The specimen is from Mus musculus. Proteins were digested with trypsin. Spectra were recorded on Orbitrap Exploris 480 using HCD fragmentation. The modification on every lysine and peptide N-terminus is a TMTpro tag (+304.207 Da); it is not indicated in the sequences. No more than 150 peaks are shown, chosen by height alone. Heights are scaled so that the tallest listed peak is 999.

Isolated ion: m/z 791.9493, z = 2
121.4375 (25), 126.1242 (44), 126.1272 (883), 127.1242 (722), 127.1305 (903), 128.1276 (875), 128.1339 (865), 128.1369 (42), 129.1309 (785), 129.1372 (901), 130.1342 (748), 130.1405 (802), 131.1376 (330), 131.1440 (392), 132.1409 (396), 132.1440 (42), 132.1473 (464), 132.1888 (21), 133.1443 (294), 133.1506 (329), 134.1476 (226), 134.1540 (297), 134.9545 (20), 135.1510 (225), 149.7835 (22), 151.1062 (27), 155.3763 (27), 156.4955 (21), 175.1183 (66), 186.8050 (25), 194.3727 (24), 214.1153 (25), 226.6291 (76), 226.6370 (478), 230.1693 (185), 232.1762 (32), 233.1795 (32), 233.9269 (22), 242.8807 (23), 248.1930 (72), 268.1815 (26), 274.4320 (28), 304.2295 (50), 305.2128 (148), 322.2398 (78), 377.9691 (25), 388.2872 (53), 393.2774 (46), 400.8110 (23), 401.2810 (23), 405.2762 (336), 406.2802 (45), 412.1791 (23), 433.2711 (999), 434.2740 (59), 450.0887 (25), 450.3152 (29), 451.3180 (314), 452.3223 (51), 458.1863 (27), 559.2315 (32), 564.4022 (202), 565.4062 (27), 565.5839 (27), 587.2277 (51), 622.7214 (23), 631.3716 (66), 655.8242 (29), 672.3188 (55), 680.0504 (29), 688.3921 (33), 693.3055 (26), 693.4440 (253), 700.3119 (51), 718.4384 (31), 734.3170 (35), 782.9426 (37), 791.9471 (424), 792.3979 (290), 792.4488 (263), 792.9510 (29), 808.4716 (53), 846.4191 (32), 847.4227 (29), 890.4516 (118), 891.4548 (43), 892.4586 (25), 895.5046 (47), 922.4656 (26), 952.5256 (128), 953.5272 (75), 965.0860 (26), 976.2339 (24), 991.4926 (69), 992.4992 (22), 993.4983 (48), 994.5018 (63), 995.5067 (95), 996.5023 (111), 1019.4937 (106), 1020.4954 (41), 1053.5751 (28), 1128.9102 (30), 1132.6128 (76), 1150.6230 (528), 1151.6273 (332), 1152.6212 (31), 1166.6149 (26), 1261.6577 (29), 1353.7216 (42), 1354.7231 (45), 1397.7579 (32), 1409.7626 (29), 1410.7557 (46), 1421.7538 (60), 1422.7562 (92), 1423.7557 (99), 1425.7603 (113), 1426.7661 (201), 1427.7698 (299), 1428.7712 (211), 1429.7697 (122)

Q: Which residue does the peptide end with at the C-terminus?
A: Lysine (K).

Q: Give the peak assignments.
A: y1 +K (451.3180), y2 +L (564.4022), y3 +E (693.4440), y4 +D (808.4716), y5 +S (895.5046), y6 +G (952.5256), y7 +T (1053.5751), y8 +P (1150.6230), b1 +Q (433.2711), b3 +PT (631.3716), b4 +G (688.3921), b6 +SD (890.4516), b7 +E (1019.4937), y8-H2O (1132.6128), a1 (405.2762), a7 (991.4926), parent-H2O²⁺ (782.9426), parent²⁺ (791.9471), int. PTGSD (458.1863), int. PTGSDE (587.2277), intact tag (305.2128), reporter ion (126.1242), reporter ion (126.1272), reporter ion (127.1242), reporter ion (127.1305), reporter ion (128.1276), reporter ion (128.1339), reporter ion (128.1369), reporter ion (129.1309), reporter ion (129.1372), reporter ion (130.1342), reporter ion (130.1405), reporter ion (131.1376), reporter ion (131.1440), reporter ion (132.1409), reporter ion (132.1440), reporter ion (132.1473), reporter ion (133.1443), reporter ion (133.1506), reporter ion (134.1476), reporter ion (134.1540), reporter ion (135.1510), a1 iso1 (406.2802), b1 iso1 (434.2740), y1 iso1 (452.3223), y2 iso1 (565.4062), parent²⁺ iso1 (792.4488), parent²⁺ iso2 (792.9510), b6 iso1 (891.4548), b6 iso2 (892.4586), y6 iso1 (953.5272), a7 iso1 (992.4992), b7 iso1 (1020.4954), y8 iso1 (1151.6273), y8 iso2 (1152.6212)

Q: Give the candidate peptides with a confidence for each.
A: QPTGSDELK
Confidence: very strong

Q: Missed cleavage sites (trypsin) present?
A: Missed cleavages: none.

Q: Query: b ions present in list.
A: b1, b3, b4, b6 and b7.